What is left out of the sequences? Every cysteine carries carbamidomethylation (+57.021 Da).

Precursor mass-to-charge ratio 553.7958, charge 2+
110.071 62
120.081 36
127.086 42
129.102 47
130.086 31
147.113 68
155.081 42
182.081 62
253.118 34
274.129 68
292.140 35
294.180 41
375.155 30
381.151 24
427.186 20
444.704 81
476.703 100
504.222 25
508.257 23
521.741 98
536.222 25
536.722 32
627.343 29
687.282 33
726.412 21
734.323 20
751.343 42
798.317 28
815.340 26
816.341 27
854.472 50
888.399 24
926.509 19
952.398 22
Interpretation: ILREDVQAY
Est. probability: 80%
Observed mass: 1105.577 Da
Peak annotations:
- y1+, 182.081
- b7+, 854.472
- y2+, 253.118
- b5+, 627.343
- b6+, 726.412

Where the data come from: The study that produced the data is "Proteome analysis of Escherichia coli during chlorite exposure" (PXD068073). The specimen is from Escherichia coli. Purified Spy bands digested with trypsin (SP3), SPE cleanup, 20 ng peptides; Vanquish Neo nanoLC, AuroraXT C18 column, 35 min gradient, Orbitrap Astral DDA. Proteins were proteolysed with trypsin. Instrument used: Orbitrap Astral.